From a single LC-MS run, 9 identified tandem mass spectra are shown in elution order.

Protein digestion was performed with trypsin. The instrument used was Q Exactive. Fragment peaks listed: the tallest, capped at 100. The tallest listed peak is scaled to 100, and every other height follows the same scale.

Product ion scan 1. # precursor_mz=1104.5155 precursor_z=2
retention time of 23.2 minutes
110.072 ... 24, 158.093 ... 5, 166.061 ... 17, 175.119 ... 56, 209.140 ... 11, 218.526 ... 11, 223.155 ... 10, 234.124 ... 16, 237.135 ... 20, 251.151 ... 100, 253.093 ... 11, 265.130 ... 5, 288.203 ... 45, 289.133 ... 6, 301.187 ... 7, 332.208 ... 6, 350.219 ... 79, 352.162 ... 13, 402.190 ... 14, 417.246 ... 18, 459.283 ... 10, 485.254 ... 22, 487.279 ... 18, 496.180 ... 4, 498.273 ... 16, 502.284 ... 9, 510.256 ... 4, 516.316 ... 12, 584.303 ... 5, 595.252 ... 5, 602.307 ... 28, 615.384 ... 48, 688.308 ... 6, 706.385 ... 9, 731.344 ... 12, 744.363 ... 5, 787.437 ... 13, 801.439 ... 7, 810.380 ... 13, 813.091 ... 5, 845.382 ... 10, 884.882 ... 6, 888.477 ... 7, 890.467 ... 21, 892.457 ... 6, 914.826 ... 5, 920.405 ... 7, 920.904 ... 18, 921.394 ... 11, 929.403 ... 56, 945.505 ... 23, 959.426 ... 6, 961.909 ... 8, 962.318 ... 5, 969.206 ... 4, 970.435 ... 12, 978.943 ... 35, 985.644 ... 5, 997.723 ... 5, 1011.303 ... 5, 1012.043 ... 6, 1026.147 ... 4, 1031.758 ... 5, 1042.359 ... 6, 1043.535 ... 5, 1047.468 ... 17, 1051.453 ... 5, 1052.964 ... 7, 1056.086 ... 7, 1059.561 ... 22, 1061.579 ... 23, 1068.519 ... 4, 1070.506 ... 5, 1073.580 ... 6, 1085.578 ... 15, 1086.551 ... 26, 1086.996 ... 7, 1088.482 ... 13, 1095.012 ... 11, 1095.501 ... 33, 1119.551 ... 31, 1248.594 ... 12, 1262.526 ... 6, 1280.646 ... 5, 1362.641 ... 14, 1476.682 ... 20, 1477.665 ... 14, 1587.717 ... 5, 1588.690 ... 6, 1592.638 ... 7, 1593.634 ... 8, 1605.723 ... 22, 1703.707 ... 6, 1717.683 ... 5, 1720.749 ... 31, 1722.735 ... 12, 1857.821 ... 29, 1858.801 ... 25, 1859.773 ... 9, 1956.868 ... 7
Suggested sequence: LHVHDENNEC[Propionamide]GTGDVVEIR selected as M+1
Confidence in the match: near certain, 99%
Formula: C90H143N29O34S | Monoisotopic mass: 2206.0073 Da | Bond coverage: 17 of 18
Peak labels: Imm-H (110.072) | y1-NH3 (158.093) | y1 (175.119) | HV-CO internal (209.140) | a2 (223.155) | HV internal (237.135) | b2 (251.151) | HD internal (253.093) | y2 (288.203) | b3-H2O (332.208) | b3 (350.219) | VHD internal (352.162) | y3 (417.246) | a4 (459.283) | b4 (487.279) | HDEN internal (496.180) | y4 (516.316) | b5-H2O (584.303) | b5 (602.307) | y5 (615.384) | b6 (731.344) | y7 (787.437) | b7 (845.382) | y8 (888.477) | y16-H2O++ (920.405) | y16-NH3++ (920.904) | y16++ (929.403) | y9 (945.505) | b8 (959.426) | y17-NH3++ (970.435) | y17++ (978.943) | y18++ (1047.468) | b9 (1088.482) | p-H2O++ (1095.012) | p-NH3++ (1095.501) | y10 (1119.551) | y11 (1248.594) | b10 (1262.526) | y12 (1362.641) | y13 (1476.682) | y14-H2O (1587.717) | y14-NH3 (1588.690) | b14 (1592.638) | b14 isotope (1593.634) | y14 (1605.723) | y15-NH3 (1703.707) | y15 (1720.749) | y16 (1857.821) | y17 (1956.868)

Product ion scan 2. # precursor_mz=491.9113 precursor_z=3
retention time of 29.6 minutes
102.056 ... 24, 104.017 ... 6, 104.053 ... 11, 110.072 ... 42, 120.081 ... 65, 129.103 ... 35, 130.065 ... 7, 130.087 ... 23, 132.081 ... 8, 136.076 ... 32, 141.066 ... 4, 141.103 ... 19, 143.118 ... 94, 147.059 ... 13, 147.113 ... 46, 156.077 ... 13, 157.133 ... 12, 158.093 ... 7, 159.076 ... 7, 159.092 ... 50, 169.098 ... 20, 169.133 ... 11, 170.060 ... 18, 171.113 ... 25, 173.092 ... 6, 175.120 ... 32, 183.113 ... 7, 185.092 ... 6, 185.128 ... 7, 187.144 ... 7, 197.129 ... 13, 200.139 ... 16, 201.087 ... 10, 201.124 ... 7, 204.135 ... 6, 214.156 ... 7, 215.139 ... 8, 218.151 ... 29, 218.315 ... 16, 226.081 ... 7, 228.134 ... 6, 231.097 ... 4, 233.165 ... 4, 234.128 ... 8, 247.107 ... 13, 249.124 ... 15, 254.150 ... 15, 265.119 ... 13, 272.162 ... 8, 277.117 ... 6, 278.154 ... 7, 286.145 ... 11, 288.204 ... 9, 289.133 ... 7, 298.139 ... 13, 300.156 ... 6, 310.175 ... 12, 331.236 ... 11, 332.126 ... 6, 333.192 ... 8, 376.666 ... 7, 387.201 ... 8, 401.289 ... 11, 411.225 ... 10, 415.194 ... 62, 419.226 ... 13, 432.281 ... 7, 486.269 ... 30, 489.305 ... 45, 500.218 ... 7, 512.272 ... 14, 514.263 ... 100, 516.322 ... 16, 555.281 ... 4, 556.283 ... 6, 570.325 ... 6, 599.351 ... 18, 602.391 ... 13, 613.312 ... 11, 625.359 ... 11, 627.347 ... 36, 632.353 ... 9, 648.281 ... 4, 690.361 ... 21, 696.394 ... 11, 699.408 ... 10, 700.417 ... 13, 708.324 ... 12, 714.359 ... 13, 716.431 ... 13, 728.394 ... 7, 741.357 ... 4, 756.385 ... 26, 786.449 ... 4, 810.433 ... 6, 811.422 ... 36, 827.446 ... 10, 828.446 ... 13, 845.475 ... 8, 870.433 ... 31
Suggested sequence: PAEMAFLTGHSGAGK
Confidence in the match: near certain, 99%
Formula: C64H100N18O20S | Monoisotopic mass: 1472.7082 Da | Bond coverage: 10 of 14
Peak labels: Imm-E (102.056) | Imm-M (104.053) | Imm-H (110.072) | Imm-F (120.081) | y1-H2O (129.103) | y1-NH3 (130.087) | a2 (141.103) | y1 (147.113) | b2 (169.098) | y2 (204.135) | LTG-H2O internal (254.150) | LTG internal (272.162) | b3 (298.139) | AEM internal (332.126) | y5 (419.226) | b5 (500.218) | y11-H2O++ (514.263) | y6 (556.283) | y7 (613.312) | y8 (714.359) | y9 (827.446)

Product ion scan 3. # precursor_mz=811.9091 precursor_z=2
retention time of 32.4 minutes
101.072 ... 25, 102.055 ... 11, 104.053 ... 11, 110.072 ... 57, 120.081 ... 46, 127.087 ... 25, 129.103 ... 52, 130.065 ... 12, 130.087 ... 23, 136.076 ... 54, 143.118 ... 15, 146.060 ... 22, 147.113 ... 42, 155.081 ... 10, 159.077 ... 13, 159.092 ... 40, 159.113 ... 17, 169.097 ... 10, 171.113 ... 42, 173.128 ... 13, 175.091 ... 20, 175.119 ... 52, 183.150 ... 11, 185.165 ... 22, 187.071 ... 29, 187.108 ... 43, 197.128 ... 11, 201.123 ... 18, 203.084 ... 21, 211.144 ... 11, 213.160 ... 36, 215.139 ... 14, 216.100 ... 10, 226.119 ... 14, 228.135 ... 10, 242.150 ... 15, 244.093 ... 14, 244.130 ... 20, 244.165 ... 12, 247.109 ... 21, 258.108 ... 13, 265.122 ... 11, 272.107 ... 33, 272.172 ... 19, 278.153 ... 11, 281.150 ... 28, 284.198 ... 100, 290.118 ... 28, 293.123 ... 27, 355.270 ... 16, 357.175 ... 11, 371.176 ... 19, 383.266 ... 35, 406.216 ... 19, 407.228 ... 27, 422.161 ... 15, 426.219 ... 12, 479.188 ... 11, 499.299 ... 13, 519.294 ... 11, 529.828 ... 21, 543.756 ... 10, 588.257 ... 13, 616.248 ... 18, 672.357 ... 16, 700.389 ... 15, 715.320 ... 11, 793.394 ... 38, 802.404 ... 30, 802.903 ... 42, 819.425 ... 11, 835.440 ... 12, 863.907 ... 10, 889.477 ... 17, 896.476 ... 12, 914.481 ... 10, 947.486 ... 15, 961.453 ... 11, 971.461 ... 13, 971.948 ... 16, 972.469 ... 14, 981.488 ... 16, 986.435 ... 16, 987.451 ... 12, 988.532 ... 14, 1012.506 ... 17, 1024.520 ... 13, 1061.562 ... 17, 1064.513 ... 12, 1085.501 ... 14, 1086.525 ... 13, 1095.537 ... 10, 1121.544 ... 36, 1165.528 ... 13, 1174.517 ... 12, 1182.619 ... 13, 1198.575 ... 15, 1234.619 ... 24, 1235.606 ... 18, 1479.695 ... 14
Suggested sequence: AMSVLGNDWNKPYK
Confidence in the match: near certain, 99%
Formula: C73H111N19O21S | Monoisotopic mass: 1621.7923 Da | Bond coverage: 8 of 13 | Specificity: one end was not made by the enzyme
Peak labels: Imm-M (104.053) | y1-H2O (129.103) | y1-NH3 (130.087) | Imm-Y (136.076) | y1 (147.113) | Imm-W (159.092) | a2 (175.091) | b2 (203.084) | b3-H2O (272.107) | b3 (290.118) | b4-H2O (371.176) | y3 (407.228) | p-H2O++ (802.903) | y6 (835.440) | y8 (1064.513) | y9 (1121.544) | b11-H2O (1198.575) | y10 (1234.619)

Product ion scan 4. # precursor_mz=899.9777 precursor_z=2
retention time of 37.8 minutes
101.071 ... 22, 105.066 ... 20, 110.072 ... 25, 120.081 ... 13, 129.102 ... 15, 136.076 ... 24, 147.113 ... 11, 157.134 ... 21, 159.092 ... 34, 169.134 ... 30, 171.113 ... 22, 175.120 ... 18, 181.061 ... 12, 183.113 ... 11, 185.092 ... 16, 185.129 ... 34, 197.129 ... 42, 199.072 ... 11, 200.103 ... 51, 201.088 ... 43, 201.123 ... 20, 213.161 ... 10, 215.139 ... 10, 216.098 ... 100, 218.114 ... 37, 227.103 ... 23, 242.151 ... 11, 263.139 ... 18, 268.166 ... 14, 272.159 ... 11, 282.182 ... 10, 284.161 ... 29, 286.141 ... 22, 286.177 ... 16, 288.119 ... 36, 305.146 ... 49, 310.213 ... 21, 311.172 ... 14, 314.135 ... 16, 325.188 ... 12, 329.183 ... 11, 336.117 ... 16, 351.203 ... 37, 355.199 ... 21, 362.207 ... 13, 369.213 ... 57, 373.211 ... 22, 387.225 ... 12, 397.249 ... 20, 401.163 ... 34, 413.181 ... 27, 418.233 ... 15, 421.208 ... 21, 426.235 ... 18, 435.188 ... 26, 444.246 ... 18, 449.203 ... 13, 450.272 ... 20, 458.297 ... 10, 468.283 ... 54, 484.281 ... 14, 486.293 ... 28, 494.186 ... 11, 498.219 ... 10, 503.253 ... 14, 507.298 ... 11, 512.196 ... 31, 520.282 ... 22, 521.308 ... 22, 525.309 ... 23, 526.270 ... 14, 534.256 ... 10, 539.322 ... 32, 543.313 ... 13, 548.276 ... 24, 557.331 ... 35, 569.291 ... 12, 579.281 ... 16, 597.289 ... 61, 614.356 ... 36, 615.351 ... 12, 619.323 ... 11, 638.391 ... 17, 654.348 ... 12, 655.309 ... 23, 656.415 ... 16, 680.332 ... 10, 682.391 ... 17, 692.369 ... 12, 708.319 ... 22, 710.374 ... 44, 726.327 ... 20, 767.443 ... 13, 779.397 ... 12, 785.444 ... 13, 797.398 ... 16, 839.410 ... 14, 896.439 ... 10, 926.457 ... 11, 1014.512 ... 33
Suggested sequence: AITTVAVEPTDSPVISQA
Confidence in the match: near certain, 99%
Formula: C78H131N19O29 | Monoisotopic mass: 1797.9360 Da | Bond coverage: 10 of 17 | Specificity: one end was not made by the enzyme
Peak labels: Imm-Q (101.071) | a2 (157.134) | b2 (185.129) | y2-H2O (200.103) | y2-NH3 (201.088) | y2 (218.114) | b3-H2O (268.166) | TVA internal (272.159) | SPV internal (284.161) | b3 (286.177) | y3-NH3 (288.119) | y3 (305.146) | PVI internal (310.213) | ISQ-H2O internal (311.172) | PTD internal (314.135) | ISQ internal (329.183) | b4-H2O (369.213) | TTVA internal (373.211) | b4 (387.225) | SPVI internal (397.249) | y4 (418.233) | a5 (458.297) | b5-H2O (468.283) | b5 (486.293) | PTDSP internal (498.219) | b6-H2O (539.322) | b6 (557.331) | PTDSPV internal (597.289) | y6 (614.356) | b7-H2O (638.391) | b8 (785.444) | y10 (1014.512)

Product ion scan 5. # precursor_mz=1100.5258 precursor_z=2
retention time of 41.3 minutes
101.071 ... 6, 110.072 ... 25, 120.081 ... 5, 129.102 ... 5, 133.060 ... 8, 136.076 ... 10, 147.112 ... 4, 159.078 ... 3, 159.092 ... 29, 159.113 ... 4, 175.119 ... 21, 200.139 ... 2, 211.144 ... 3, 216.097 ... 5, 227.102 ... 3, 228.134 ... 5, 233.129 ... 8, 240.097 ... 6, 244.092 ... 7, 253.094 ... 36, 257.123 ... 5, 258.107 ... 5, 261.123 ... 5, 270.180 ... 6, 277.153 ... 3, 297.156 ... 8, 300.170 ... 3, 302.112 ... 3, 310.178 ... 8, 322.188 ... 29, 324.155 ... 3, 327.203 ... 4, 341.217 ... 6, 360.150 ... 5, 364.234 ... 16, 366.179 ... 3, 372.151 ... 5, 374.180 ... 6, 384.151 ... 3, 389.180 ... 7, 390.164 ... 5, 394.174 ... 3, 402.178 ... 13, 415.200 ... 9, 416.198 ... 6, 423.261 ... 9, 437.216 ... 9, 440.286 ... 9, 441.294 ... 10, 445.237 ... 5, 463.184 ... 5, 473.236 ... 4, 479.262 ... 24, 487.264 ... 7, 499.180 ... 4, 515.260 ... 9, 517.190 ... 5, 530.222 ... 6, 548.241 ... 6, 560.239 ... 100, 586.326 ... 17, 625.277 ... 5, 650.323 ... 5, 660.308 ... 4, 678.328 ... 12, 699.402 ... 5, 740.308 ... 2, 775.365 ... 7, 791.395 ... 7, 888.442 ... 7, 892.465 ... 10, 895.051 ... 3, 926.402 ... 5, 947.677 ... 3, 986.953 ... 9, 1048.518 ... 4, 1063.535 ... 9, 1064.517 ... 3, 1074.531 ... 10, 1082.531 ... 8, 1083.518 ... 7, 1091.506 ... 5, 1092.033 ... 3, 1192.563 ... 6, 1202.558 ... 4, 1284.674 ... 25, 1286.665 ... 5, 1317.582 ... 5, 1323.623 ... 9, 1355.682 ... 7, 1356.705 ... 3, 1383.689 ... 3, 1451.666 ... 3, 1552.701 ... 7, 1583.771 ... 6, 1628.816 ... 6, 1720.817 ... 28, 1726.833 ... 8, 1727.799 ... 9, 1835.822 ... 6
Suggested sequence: AGDSADVNNAPIWLQVNGSDR selected as M+1
Confidence in the match: very likely, 95%
Formula: C92H143N29O34 | Monoisotopic mass: 2198.0352 Da | Bond coverage: 11 of 20
Peak labels: a2 (101.071) | Imm-W (159.092) | y1 (175.119) | a3 (216.097) | b3 (244.092) | y3-NH3 (360.150) | b5-H2O (384.151) | b6-H2O (499.180) | b6 (517.190) | y5-H2O (530.222) | y5 (548.241) | y7 (775.365) | y8 (888.442) | y20++ (1064.517) | y9 (1074.531) | p-NH3++ (1091.506) | y11 (1284.674) | y12 (1355.682) | y14 (1583.771)

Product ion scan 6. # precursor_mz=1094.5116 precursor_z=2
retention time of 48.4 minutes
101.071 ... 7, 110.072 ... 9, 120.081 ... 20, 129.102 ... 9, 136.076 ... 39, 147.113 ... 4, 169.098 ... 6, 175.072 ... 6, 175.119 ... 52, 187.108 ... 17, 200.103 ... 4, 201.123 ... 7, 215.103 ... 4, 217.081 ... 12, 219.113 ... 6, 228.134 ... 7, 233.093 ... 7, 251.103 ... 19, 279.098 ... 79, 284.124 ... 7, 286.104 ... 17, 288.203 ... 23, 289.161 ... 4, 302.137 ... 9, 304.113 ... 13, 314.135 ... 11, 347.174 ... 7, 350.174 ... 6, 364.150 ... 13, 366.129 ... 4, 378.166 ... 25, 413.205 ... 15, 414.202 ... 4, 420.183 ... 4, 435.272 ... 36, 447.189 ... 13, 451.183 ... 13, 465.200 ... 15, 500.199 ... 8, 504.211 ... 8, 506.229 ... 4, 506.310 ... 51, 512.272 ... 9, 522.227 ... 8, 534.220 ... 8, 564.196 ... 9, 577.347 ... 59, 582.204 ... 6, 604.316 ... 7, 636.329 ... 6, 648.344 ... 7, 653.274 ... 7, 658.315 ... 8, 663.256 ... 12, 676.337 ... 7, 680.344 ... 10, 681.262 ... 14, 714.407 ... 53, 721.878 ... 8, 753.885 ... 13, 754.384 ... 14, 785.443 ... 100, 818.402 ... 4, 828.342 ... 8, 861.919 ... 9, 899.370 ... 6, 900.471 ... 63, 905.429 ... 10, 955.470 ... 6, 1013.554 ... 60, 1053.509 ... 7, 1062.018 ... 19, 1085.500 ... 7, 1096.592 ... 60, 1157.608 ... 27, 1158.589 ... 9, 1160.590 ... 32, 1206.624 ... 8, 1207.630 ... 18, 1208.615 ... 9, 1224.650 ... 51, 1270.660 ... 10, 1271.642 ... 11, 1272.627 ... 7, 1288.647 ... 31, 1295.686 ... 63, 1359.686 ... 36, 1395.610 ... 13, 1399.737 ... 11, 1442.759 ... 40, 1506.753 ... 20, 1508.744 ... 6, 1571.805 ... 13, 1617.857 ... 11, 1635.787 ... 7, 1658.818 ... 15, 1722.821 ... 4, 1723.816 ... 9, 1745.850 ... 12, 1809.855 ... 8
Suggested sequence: YDVSSEFAQM[Oxidation]LDAHAAFLR selected as M+1
Confidence in the match: near certain, 99%
Formula: C97H143N25O31S | Monoisotopic mass: 2186.0103 Da | Bond coverage: 17 of 18
Peak labels: Imm-Q (101.071) | Imm-H (110.072) | Imm-F (120.081) | Imm-Y (136.076) | VS-H2O internal (169.098) | SS internal (175.072) | y1 (175.119) | VS internal (187.108) | AQ internal (200.103) | DV internal (215.103) | SE internal (217.081) | FA internal (219.113) | a2 (251.103) | b2 (279.098) | DVS-H2O internal (284.124) | SSE-H2O internal (286.104) | y2 (288.203) | DVS internal (302.137) | SSE internal (304.113) | FAQ internal (347.174) | a3 (350.174) | SEF internal (364.150) | b3 (378.166) | y3 (435.272) | b4-H2O (447.189) | SSEF internal (451.183) | b4 (465.200) | QM[Oxidation]LD internal (504.211) | y4 (506.310) | b5-H2O (534.220) | y5 (577.347) | y12-CH4SO++ (648.344) | b6-H2O (663.256) | y12++ (680.344) | y6 (714.407) | y13-CH4SO++ (721.878) | y13++ (753.885) | y13++ isotope (754.384) | y7 (785.443) | y14++ (818.402) | b7 (828.342) | y15++ (861.919) | y8 (900.471) | y16++ (905.429) | y9 (1013.554) | p-CH4SO++ (1062.018) | p-NH3++ (1085.500) | y10-CH4SO (1096.592) | y10 (1160.590) | y11-CH4SO (1224.650) | y11 (1288.647) | y12-CH4SO (1295.686) | y12 (1359.686) | y13-CH4SO (1442.759) | y13 (1506.753) | y14-CH4SO (1571.805) | y14 (1635.787) | y15 (1722.821) | y15 isotope (1723.816) | y16 (1809.855)

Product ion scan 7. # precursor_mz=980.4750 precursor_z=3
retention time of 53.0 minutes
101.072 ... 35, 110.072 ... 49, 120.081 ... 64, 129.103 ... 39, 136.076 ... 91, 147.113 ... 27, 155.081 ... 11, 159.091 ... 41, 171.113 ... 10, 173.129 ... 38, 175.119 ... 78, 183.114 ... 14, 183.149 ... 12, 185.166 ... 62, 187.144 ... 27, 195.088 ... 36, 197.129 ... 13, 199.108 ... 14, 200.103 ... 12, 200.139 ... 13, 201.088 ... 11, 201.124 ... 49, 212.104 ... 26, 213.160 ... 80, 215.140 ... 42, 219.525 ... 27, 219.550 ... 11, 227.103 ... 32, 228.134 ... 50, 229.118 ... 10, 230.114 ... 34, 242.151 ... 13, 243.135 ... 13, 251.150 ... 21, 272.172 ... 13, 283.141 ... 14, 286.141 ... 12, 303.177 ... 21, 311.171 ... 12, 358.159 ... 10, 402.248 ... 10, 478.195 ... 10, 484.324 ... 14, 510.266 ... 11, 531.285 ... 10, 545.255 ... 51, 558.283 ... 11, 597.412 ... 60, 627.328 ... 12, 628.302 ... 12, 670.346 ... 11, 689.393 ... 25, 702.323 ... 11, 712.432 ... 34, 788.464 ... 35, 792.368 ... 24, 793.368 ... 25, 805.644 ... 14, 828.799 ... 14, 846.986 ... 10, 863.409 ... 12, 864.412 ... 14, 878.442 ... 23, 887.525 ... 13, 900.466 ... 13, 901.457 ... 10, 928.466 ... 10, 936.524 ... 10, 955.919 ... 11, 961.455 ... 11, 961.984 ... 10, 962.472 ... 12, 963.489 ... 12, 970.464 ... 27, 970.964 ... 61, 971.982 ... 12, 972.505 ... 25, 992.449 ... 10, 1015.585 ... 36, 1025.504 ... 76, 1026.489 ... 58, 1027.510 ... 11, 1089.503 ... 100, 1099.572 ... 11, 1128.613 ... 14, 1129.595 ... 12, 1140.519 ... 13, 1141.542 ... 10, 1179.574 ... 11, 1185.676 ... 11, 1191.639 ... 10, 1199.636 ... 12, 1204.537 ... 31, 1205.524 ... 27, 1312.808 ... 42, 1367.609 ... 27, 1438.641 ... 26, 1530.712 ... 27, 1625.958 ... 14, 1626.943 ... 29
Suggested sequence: VLMEQLWAAGATVQAYDPEAM[Oxidation]NEVQR selected as M+3
Confidence in the match: near certain, 98%
Formula: C127H198N34O42S2 | Monoisotopic mass: 2935.3844 Da | Bond coverage: 14 of 25
Peak labels: Imm-Q (101.072) | Imm-Y (136.076) | Imm-W (159.091) | y1 (175.119) | a2 (185.166) | AAG internal (200.103) | GAT-H2O internal (212.104) | b2 (213.160) | GAT internal (230.114) | y2 (303.177) | y3 (402.248) | QAYD internal (478.195) | y4 (531.285) | y9++ (545.255) | y5-H2O (627.328) | y5-NH3 (628.302) | y6 (792.368) | y6 isotope (793.368) | y7 (863.409) | y7 isotope (864.412) | b7 (900.466) | y8 (992.449) | b9-NH3 (1025.504) | y9 (1089.503) | b10 (1099.572) | y10 (1204.537) | y11 (1367.609) | y12 (1438.641)

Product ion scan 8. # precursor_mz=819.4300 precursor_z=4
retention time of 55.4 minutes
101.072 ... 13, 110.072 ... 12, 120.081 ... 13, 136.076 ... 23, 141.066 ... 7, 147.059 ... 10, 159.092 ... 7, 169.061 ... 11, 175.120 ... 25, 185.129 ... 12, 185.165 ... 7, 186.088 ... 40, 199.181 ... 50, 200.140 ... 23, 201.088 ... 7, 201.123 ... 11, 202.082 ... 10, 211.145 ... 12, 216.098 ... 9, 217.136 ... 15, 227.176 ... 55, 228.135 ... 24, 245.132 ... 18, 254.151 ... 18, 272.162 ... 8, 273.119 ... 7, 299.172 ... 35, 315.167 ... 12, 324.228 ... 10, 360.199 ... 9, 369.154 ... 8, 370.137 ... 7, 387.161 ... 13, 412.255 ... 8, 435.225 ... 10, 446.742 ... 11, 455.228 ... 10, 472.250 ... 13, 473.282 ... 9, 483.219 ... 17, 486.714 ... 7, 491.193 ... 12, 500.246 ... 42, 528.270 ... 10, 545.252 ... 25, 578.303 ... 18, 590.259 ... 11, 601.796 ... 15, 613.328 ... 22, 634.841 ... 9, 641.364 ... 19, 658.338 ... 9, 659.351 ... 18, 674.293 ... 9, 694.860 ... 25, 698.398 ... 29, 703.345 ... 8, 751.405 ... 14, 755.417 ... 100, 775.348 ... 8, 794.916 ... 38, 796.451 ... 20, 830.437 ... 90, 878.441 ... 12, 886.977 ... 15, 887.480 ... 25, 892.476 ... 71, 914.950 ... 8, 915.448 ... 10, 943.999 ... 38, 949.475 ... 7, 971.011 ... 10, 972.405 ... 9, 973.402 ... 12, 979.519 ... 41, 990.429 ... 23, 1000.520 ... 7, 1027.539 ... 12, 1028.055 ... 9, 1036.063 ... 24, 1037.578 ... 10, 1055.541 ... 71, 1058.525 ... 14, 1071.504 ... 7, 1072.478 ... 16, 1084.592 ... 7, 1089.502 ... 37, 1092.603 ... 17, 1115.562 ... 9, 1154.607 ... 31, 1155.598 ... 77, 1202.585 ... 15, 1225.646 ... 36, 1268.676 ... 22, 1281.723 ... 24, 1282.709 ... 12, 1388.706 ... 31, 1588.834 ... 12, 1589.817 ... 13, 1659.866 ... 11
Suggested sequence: ANSNIC[Propionamide]TSQVLLANIASLYAVYHGPQGLQR selected as M+2
Confidence in the match: near certain, 99%
Formula: C143H230N42O44S | Monoisotopic mass: 3271.6772 Da | Bond coverage: 24 of 29
Peak labels: Imm-Q (101.072) | Imm-H (110.072) | Imm-Y (136.076) | b2-NH3 (169.061) | y1 (175.120) | LA internal (185.129) | b2 (186.088) | LL-CO internal (199.181) | NI-CO internal (200.140) | SL internal (201.123) | NS internal (202.082) | SQ internal (216.098) | LL internal (227.176) | NI internal (228.135) | IAS-H2O internal (254.151) | IAS internal (272.162) | b3 (273.119) | LAN internal (299.172) | SNI internal (315.167) | b4-H2O (369.154) | b4-NH3 (370.137) | b4 (387.161) | LLAN internal (412.255) | ASLY internal (435.225) | y8++ (446.742) | a5 (472.250) | y4 (473.282) | b5-NH3 (483.219) | C[Propionamide]TSQ internal (491.193) | b5 (500.246) | y9++ (528.270) | y11++ (613.328) | b6 (674.293) | y12++ (694.860) | y6 (698.398) | y13++ (751.405) | y7 (755.417) | b7 (775.348) | y14++ (794.916) | y15++ (830.437) | y16++ (886.977) | y16++ isotope (887.480) | y8 (892.476) | y17++ (943.999) | y18-NH3++ (971.011) | b9-NH3 (973.402) | y18++ (979.519) | b9 (990.429) | y19-NH3++ (1027.539) | y19++ (1036.063) | y9 (1055.541) | b10-NH3 (1072.478) | b10 (1089.502) | y20++ (1092.603) | y10 (1154.607) | b11 (1202.585) | y11 (1225.646) | y12 (1388.706) | y14 (1588.834) | y15 (1659.866)

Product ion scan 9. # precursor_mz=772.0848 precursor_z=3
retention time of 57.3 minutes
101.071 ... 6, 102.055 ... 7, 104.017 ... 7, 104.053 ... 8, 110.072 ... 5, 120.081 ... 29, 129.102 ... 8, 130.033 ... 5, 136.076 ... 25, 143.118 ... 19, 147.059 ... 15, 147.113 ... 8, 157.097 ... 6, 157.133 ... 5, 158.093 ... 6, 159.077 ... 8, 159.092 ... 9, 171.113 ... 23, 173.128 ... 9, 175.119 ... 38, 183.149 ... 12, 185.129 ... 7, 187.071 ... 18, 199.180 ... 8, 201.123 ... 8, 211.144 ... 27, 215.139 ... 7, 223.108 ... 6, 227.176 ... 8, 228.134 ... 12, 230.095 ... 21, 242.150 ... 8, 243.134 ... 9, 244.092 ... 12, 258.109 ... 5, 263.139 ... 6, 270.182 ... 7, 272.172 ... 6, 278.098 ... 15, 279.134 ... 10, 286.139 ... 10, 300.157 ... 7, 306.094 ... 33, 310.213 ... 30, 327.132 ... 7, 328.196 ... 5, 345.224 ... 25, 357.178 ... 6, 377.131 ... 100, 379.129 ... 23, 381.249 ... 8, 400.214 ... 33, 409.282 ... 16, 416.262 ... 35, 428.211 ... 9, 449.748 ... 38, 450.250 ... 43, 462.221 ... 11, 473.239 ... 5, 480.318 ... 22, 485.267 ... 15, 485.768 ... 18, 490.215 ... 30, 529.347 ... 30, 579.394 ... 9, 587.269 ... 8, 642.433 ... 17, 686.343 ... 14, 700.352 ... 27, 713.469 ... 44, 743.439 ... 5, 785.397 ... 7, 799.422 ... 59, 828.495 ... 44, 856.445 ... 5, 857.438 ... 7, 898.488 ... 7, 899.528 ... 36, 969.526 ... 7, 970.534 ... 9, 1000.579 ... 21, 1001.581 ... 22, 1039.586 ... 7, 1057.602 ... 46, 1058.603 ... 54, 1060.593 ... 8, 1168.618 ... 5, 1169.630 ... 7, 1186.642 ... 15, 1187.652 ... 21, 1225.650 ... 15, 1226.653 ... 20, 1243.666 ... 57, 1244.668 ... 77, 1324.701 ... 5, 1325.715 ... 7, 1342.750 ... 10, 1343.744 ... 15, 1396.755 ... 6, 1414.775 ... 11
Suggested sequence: C[Propionamide]MAIPLVVAVGDGTAEALIAGLR selected as M+3
Confidence in the match: very likely, 90%
Formula: C101H175N27O30S2 | Monoisotopic mass: 2310.2440 Da | Bond coverage: 16 of 22
Peak labels: Imm-E (102.055) | Imm-M (104.053) | a1 (147.059) | y1-NH3 (158.093) | y1 (175.119) | AVG internal (228.134) | IAG internal (242.150) | VVA internal (270.182) | a2 (278.098) | b2 (306.094) | PLV internal (310.213) | y3-NH3 (328.196) | y3 (345.224) | b3 (377.131) | PLVV internal (409.282) | y4 (416.262) | a4 (462.221) | PLVVA internal (480.318) | b4 (490.215) | y5 (529.347) | b5 (587.269) | y6 (642.433) | b6 (700.352) | y7 (713.469) | b7 (799.422) | b8 (898.488) | b9 (969.526) | b9 isotope (970.534) | y22-NH3++ (1060.593) | y12 (1186.642) | y12 isotope (1187.652) | y13-H2O (1225.650) | y13-H2O isotope (1226.653) | y13 (1243.666) | y13 isotope (1244.668) | y14-NH3 (1325.715) | y15-NH3 (1396.755)